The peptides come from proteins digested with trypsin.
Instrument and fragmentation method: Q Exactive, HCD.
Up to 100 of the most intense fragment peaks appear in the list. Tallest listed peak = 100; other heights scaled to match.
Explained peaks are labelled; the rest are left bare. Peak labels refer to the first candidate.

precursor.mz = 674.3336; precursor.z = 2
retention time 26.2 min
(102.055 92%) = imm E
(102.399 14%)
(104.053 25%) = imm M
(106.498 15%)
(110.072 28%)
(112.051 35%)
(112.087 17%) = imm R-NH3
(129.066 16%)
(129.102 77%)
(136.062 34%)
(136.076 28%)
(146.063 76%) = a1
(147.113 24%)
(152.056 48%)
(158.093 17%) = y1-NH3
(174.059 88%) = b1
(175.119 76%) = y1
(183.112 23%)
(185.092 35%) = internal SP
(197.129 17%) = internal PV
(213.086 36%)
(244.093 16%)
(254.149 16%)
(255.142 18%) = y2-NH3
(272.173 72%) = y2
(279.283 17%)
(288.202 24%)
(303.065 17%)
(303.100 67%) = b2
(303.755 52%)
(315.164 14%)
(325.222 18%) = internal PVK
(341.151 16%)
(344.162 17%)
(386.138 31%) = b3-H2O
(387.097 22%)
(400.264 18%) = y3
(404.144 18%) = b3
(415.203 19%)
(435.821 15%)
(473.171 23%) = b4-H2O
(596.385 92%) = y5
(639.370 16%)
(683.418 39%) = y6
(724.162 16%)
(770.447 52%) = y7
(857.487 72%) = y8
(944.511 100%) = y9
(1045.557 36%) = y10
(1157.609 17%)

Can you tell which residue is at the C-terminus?
Arginine, written R.

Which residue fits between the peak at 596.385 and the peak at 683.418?
Subtraction gives 87.033, which matches the residue mass of serine (S) (87.032).

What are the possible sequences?
[+42.0106]-METSSSSPVKPR (99%)

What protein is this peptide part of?
Prolyl 3-hydroxylase sudestada1 (sud1, Q9I7H9), residues 1 to 12 (not unique: other genes encoding it, 3).

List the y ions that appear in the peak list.
y1, y2, y3, y5, y6, y7, y8, y9 and y10.

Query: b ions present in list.
b1, b2 and b3.